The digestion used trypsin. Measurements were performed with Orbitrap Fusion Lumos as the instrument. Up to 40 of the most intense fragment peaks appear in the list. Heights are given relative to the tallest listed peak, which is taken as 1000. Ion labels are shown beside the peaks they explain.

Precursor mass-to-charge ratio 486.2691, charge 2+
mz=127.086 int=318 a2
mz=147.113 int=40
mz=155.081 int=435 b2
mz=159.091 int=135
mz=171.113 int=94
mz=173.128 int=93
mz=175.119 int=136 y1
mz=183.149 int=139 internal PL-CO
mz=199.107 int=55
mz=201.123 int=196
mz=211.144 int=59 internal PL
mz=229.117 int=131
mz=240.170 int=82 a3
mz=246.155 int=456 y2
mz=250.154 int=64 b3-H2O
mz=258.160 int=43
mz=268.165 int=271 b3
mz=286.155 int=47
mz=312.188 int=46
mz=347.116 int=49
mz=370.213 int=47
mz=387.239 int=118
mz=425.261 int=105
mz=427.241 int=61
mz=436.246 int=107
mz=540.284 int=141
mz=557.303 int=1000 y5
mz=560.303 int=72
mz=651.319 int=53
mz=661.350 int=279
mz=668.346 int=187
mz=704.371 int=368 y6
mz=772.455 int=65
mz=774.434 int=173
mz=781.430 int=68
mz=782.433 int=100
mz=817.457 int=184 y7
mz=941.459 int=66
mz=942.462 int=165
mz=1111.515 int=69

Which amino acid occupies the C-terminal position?
R, arginine.

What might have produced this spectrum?
GPLFPVDAR
Confidence in the match: secure, 99%
Alternatives: none
Probable second peptide in the scan: VEVWC[Carbamidomethyl]IQDLHR/3 at m/z 485.58, with b2 229.12 | y3 425.26 | y4 540.28 | y5 668.35 | y6 781.43 | y7 941.46